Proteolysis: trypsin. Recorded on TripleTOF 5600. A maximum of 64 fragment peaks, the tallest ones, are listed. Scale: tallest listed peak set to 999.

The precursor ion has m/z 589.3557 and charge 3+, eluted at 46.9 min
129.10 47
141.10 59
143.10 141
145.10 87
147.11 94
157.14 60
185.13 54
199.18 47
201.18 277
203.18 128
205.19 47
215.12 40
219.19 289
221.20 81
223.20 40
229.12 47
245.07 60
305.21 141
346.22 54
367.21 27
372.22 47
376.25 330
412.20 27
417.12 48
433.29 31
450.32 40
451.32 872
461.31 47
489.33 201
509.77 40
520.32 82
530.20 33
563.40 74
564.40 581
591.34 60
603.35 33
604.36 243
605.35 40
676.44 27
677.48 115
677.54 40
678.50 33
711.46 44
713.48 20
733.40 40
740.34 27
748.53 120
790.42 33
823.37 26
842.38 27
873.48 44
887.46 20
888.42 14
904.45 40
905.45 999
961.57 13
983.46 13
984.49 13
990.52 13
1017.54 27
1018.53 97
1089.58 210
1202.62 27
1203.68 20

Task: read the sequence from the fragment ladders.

The precursor ion at m/z 589.3557 carries charge 3+, so its neutral mass is 1765.045 Da.

y series from the C-terminal end, starting value H2O + H+ (19.018):
y1 451.32: +432.30 = K(+304.21)
y2 564.40: +113.08 = L/I
y3 677.48: +113.08 = L/I
y4 748.53: +71.05 = A
What is left from the last y ion to MH+: 1017.52 = a gap, not read here

b-ion series, N-terminus onward, starting at 1.007 (a proton):
b1 376.25: +375.24 = A with the terminal +304.21
b2 489.33: +113.08 = L/I
b3 604.36: +115.03 = D
b4 733.40: +129.04 = E
b5 790.42: +57.02 = G
b6 905.45: +115.03 = D
b7 1018.53: +113.08 = L/I
b8 1089.58: +71.05 = A
Gap between the last b ion and the whole peptide (MH+, less water): 658.46 = a gap, not read here

Matched to (itraq8)-ALDEGDIALLK(itraq8), 1765.045 Da calc. These steps cannot tell L from I.

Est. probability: 99%
Peak identities: 185.13 -> int(IA) | 245.07 -> int(DE) | 376.25 -> b1 | 451.32 -> y1 | 489.33 -> b2 | 564.40 -> y2 | 604.36 -> b3 | 677.48 -> y3 | 733.40 -> b4 | 748.53 -> y4 | 790.42 -> b5 | 905.45 -> b6 | 1018.53 -> b7 | 1089.58 -> b8